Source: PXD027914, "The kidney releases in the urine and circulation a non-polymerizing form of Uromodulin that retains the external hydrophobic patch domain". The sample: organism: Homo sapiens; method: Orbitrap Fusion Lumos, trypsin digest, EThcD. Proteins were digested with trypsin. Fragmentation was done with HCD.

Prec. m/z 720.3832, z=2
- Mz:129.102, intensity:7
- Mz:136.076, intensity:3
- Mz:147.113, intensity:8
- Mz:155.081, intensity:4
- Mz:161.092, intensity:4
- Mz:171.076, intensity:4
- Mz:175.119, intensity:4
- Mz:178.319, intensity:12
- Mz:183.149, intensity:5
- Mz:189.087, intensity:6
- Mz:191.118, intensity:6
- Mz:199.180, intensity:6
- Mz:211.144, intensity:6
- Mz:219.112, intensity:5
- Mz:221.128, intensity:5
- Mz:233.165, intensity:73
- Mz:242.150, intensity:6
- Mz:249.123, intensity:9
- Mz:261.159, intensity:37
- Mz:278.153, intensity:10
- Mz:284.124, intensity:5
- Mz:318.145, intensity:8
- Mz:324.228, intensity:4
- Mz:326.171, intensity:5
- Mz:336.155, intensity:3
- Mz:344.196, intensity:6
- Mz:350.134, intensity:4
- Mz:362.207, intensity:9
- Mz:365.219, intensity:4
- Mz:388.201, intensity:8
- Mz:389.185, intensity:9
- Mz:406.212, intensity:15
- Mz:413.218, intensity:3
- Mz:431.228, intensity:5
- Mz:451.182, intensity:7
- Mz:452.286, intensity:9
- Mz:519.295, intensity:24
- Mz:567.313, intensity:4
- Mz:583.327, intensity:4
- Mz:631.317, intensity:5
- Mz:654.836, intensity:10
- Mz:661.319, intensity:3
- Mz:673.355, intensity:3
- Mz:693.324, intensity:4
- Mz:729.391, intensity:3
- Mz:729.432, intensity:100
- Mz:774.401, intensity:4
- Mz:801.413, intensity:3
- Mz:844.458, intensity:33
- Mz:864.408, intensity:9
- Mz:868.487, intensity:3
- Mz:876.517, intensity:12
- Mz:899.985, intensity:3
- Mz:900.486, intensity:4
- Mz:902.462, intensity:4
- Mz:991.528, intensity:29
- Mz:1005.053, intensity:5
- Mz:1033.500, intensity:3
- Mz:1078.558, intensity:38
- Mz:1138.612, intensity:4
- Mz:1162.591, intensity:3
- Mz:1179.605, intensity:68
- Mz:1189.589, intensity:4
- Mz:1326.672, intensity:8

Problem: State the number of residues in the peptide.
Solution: Residue count: 12.

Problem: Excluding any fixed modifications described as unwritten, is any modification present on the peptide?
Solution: Negative.

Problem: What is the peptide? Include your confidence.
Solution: IFTSFDPILQMK [almost certain]

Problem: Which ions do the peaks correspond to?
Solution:
* 129.102 = y1-H2O
* 147.113 = y1
* 161.092 = internal TS-CO
* 171.076 = internal TS-H2O
* 183.149 = internal PI-CO
* 189.087 = internal TS
* 211.144 = internal PI
* 221.128 = internal FT-CO
* 233.165 = a2
* 242.150 = internal LQ
* 249.123 = internal FT
* 261.159 = b2
* 278.153 = y2
* 318.145 = internal FTS-H2O
* 324.228 = internal PIL
* 326.171 = internal DPI
* 336.155 = internal FTS
* 344.196 = b3-H2O
* 350.134 = internal SFD
* 362.207 = b3
* 365.219 = y6++
* 388.201 = y3-H2O
* 389.185 = y3-NH3
* 406.212 = y3
* 431.228 = b4-H2O
* 451.182 = internal TSFD
* 452.286 = internal PILQ
* 519.295 = y4
* 583.327 = internal PILQM
* 654.836 = y11-H2O++
* 693.324 = b6-H2O
* 729.432 = y6
* 844.458 = y7
* 991.528 = y8
* 1078.558 = y9
* 1179.605 = y10
* 1326.672 = y11

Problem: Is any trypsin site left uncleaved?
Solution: Zero missed sites.

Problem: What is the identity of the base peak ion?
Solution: m/z 729.432 represents y6, namely the last 6 residues (PILQMK), charge 1+.

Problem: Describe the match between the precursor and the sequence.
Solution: Error in ppm: -0.8 (calculated m/z 720.3838).